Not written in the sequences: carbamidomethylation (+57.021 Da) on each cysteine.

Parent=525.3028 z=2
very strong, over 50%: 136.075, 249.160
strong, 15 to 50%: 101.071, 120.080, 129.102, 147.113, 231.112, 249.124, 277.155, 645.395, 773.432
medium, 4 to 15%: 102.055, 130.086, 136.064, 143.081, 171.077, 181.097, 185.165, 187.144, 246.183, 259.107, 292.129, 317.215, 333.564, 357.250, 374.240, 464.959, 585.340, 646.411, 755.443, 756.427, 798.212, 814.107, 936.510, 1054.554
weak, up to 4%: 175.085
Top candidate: IYQGTLGAVK (prob. 0.99)
Mods: none
Theoretical neutral mass: 1048.5917 Da
Share of listed intensity explained: 64%
Cleavages seen: 7 of 9
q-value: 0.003
Order not shown by the fragments: G4-L6
Matched peaks: y1 +K (147.113), y2 +V (246.183), y3 +A (317.215), y4 +G (374.240), y7 +GTL (645.395), y9 +YQ (936.510), b2 +IY (277.155), y1-H2O (129.102), y1-NH3 (130.086), y8-H2O (755.443), y8-NH3 (756.427), a2 (249.160), int YQ (292.129), immonium Q (101.071), immonium Y (136.075)

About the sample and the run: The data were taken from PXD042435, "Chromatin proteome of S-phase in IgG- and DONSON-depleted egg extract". Taxonomy: Xenopus laevis. Sample conditions: material: egg extract replicating chromatin; fraction: band 03. Digest: trypsin. Analysis was carried out on Orbitrap Fusion Lumos.